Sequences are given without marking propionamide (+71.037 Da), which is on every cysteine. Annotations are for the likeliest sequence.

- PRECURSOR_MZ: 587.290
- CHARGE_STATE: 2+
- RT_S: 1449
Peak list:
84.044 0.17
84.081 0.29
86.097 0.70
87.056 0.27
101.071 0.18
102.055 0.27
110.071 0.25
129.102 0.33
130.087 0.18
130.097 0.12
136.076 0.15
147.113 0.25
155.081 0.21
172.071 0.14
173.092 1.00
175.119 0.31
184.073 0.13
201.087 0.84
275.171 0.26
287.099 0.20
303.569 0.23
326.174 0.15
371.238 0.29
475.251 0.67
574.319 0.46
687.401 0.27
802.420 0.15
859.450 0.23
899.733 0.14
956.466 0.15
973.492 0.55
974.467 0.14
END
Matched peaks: 84.044 = immonium E-H2O, 84.081 = immonium K-NH3, 86.097 = immonium L/I, 87.056 = immonium N, 102.055 = immonium E, 129.102 = y1-H2O, 130.087 = y1-NH3, 147.113 = y1, 172.071 = int. NG, 173.092 = a2, 201.087 = b2, 275.171 = y3, 287.099 = int. NGD, 475.251 = y5, 574.319 = y6, 687.401 = y7, 859.450 = y9, 956.466 = y10-NH3, 973.492 = y10
Best match: AENGDLVAEGAK
Chance of being right: 0.99
Modified residues: none
Theoretical neutral mass: 1172.5673 Da
Bond coverage: 7 of 11
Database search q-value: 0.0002
Taxon: Bos taurus
Cleavage: one end was not made by the enzyme
Order not shown by the fragments: A1-E2, G4-D5, A8-E9, G10-A11

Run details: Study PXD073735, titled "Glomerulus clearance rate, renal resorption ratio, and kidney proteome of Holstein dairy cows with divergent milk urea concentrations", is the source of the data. The sample was obtained from Bos taurus. Kidney cortex and medulla powder was lysed, separated by SDS-PAGE, and each lane cut into 10 slices for in-gel trypsin digestion. Peptides were run on EASY-nLC 1200 C18 nanoLC with a Q Exactive HF Orbitrap; slice data merged per animal. Experimental condition: strain: German Holstein; material: kidney cortex and medulla; medium: total mixed ration, 15% crude protein. The proteins were cleaved with trypsin. Analysis was carried out on Q Exactive HF.